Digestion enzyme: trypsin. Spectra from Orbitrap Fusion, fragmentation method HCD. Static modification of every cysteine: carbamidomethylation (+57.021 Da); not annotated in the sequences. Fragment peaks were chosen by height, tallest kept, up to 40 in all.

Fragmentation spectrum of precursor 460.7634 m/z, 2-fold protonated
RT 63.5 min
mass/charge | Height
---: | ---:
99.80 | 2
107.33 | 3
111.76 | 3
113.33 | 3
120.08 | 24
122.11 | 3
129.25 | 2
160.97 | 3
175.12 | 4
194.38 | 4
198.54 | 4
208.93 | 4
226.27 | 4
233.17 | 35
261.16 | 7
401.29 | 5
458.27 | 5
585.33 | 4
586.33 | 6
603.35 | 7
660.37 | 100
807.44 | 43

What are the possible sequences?
- LFGSDLIR (confidence 99%)

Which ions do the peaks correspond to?
y1 at 175.12, y3 at 401.29, y5 at 603.35, y6 at 660.37, y7 at 807.44, b2 at 261.16, y5-18 at 585.33, a2 at 233.17, imm(F) at 120.08

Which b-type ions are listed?
b2.